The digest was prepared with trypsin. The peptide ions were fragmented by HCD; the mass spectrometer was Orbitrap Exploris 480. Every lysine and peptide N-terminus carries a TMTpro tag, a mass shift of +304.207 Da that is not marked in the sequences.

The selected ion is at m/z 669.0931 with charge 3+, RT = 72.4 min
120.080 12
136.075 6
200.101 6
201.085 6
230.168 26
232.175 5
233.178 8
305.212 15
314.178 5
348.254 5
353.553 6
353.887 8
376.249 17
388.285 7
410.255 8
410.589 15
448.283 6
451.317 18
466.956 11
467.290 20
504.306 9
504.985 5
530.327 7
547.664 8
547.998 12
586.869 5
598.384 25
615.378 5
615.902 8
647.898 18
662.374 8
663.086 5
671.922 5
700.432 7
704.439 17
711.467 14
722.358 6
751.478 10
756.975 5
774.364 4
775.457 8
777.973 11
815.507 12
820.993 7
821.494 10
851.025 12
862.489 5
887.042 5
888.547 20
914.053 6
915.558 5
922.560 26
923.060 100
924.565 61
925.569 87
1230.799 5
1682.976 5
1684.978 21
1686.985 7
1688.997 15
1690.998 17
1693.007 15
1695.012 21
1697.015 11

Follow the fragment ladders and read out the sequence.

With a charge of 3+, the precursor at m/z 669.0931 amounts to 2004.257 Da as a neutral molecule.

y-ion ladder, read starting at the C-terminus, from H2O plus a proton (19.018):
y1 451.317: +432.299 = K(+304.21)
y2 598.384: +147.067 = F
y3 711.467: +113.083 = L/I
y5 1230.799: +519.332 = a gap consistent with K(+304.21) + S
From the end of the y ladder to the whole peptide (MH+): 774.47 = an unread stretch

b ions, from the N-terminus, starting at a proton (1.007):
b1 376.249: +375.242 = A with the terminal +304.21
b2 504.306: +128.057 = Q
b4 662.374: +158.068 = a gap consistent with A + S, or G + T
b5 775.457: +113.083 = L/I
b6 862.489: +87.032 = S

Joining the ladders at b 862.489 and y 711.467: 432.32 = K(+304.21)

That gives AQ<gap 158.068>LSKLFK; these steps do not settle the rest. Read L as L or I.

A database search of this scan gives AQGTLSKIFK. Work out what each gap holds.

The gap of 158.068 is GT, calculated 158.069.
Calculated mass 2004.255 Da; observed 2004.257 Da.

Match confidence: firm, 99%
Peaks accounted for:
* 451.317 = y1 +K
* 598.384 = y2 +F
* 711.467 = y3 +I
* 1230.799 = y5 +SK
* 615.902 = y5^2+
* 751.478 = y8^2+ +GTL
* 815.507 = y9^2+ +Q
* 376.249 = b1 +A
* 504.306 = b2 +Q
* 662.374 = b4 +GT
* 775.457 = b5 +L
* 862.489 = b6 +S
* 647.898 = b7^2+ +K
* 704.439 = b8^2+ +I
* 777.973 = b9^2+ +F
* 348.254 = a1
* 663.086 = p-H2O^3+
* 120.080 = F immonium
* 305.212 = tag ion